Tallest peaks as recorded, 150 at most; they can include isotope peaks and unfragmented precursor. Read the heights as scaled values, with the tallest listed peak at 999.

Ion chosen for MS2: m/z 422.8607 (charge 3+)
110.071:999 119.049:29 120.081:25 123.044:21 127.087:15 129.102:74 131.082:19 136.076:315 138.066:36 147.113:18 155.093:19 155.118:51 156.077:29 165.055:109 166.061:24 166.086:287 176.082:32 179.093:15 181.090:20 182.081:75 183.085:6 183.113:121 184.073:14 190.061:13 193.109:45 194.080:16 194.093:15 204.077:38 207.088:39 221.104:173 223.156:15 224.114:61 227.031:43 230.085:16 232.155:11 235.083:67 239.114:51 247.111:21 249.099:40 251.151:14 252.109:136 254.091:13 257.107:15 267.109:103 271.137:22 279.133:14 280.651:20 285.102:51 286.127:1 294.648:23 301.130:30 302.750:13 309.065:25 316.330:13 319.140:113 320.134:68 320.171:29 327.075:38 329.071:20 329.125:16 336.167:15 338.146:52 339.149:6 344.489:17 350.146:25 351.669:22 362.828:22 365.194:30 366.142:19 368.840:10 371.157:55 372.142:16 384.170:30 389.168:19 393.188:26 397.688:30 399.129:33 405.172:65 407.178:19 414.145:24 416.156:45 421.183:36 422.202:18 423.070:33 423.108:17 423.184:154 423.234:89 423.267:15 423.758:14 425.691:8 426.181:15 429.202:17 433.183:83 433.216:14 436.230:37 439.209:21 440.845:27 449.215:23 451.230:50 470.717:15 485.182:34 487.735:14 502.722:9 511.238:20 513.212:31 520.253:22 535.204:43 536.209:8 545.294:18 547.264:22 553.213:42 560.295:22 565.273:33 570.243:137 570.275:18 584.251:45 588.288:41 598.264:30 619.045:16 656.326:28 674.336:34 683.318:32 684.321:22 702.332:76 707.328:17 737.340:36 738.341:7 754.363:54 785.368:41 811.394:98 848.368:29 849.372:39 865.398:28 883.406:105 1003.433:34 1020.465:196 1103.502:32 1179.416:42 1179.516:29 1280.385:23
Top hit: VM(+15.99)HEALHNHY - 99%
Molecular formula: C55H79N17O16S; Calculated monoisotopic mass: 1265.5611 Da; Explained intensity: 52%; Cleavages seen: 8 of 9; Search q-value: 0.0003; Observed mass: 1265.560 Da
Fragment ions:
182.081  y1
319.140  y2
433.183  y3
570.243  y4
754.363  y6
883.406  y7
1020.465  y8
247.111  b2
384.170  b3
513.212  b4
257.107  b4(2+)
584.251  b5
301.130  y2-18
416.156  y3-17
553.213  y4-17
737.340  y6-17
865.398  y7-18
1003.433  y8-17
1103.502  y9-64
183.113  b2-64
320.171  b3-64
449.215  b4-64
520.253  b5-64
223.156  int LH-28
224.114  int HN-28
239.114  int HE-28
249.099  int HE-18
251.151  int LH
252.109  int HN
267.109  int HE
285.102  int M(+15.99)H
320.134  int HEA-18
338.146  int HEA
365.194  int LHN
389.168  int HNH
414.145  int M(+15.99)HE
436.230  int ALHN
451.230  int HEAL
485.182  int M(+15.99)HEA
110.071  H immonium
136.076  Y immonium
183.085  y1 M+1
339.149  int HEA M+1
738.341  y6-17 M+1

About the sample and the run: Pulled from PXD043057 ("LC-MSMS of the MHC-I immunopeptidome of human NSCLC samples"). In terms of species, the sample is from Homo sapiens. Conditions of this sample: material: lung tumor tissue; clinical group: non-small cell lung carcinoma; extract: MHC class I immunoprecipitation (W6/32), eluted peptides. The workflow contained no protease digestion step. Data acquired on orbitrap.